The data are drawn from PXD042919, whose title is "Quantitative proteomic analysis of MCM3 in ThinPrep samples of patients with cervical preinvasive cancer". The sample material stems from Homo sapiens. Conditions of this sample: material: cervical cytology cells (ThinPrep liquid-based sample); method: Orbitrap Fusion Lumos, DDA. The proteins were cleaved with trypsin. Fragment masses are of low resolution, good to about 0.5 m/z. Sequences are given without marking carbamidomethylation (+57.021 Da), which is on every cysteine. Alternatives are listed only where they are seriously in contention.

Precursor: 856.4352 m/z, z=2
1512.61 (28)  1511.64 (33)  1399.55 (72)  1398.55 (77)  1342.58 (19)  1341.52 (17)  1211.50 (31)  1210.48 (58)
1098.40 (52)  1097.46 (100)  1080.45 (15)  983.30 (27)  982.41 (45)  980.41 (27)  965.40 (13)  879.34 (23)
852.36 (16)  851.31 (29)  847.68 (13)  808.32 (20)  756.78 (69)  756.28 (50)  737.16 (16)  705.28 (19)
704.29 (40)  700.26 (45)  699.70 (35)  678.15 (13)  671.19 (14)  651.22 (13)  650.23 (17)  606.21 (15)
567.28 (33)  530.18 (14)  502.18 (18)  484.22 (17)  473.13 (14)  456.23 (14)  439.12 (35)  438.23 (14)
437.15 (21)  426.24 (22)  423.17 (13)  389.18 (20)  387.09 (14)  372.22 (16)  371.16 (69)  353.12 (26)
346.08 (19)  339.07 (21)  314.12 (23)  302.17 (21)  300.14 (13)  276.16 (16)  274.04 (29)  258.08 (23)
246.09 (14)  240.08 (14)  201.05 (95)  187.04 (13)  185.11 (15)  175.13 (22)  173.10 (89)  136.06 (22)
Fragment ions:
1097.46,y8
201.05,b2
173.10,a2
1398.55,y11
1399.55,y11 M+1
756.78,y12²⁺
371.16,b4
1210.48,y9
1098.40,y8 M+1
700.26,y11²⁺
982.41,y7
704.29,y5
439.12,y3
1511.64,y12
567.28,y4
1211.50,y9 M+1
851.31,y6
1512.61,y12 M+1
983.30,y7 M+1
980.41,a9
353.12,b4-H2O
258.08,y2-H2O
314.12,b3
175.13,y1
136.06,immonium Y
705.28,y5 M+1
502.18,b5
484.22,b5-H2O
1341.52,y10
372.22,b4 M+1
276.16,y2
852.36,y6 M+1
1080.45,y8-NH3
606.21,y9²⁺
671.19,y10²⁺
965.40,y7-NH3
847.68,p-H2O²⁺
Peptide candidates:
* SIIGMIDMFHKYTR - 99%
Formula: C77H122N20O20S2 | Precursor mass error: -1.6 ppm | Bonds covered: 12 of 13 | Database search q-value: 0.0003 | Protein: Protein S100-A7 (S100A7, P31151) | Position in protein: 9-22 | Measured neutral mass: 1710.856 Da | Order not fixed by the main ion series: S1-I2